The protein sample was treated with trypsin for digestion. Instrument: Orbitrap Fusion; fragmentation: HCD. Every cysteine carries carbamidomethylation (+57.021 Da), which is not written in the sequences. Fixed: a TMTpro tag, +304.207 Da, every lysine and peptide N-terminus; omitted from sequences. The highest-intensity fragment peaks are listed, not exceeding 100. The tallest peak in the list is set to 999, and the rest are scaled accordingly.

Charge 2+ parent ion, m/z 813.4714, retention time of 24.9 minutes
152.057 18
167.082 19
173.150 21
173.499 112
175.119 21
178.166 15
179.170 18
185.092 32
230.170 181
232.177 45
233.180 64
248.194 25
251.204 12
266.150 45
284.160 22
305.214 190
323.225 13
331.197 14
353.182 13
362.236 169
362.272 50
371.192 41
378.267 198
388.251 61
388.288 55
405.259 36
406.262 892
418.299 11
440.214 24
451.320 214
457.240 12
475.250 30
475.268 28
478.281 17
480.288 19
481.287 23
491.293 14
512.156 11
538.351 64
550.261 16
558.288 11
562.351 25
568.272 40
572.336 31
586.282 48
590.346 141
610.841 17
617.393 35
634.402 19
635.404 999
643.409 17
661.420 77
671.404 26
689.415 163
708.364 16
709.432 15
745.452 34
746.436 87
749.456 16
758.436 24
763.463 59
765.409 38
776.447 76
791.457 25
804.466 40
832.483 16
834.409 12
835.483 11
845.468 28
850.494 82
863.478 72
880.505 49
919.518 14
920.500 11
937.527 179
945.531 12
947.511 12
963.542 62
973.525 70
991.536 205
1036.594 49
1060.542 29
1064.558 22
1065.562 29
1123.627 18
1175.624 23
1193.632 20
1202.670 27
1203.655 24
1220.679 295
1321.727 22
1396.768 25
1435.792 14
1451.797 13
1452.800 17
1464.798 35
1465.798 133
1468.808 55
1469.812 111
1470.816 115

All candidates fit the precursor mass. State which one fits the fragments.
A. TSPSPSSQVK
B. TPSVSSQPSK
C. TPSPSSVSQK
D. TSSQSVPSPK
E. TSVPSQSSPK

B. Matched ions (b and y): 7 for A, 17 for B, 8 for C, 7 for D and 11 for E.

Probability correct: 99%
What each peak is:
internal PS-18	167.082
internal PS	185.092
internal PSV-18	266.150
internal PSV	284.160
tag ion	305.214
internal PSVS	371.192
a1	378.267
b1	406.262
y1	451.320
y2	538.351
a3	562.351
b3-18	572.336
internal PSVSSQ	586.282
b3	590.346
y9(2+)	610.841
y3-18	617.393
y3	635.404
a4	661.420
b4-18	671.404
b4	689.415
y4-18	745.452
y4-17	746.436
b5-18	758.436
y4	763.463
b5	776.447
precursor-18(2+)	804.466
y5-18	832.483
a6	835.483
b6-18	845.468
y5	850.494
b6	863.478
y6-18	919.518
y6-17	920.500
y6	937.527
a7	963.542
b7-18	973.525
b7	991.536
y7	1036.594
y8	1123.627
b9	1175.624
y9-18	1202.670
y9-17	1203.655
y9	1220.679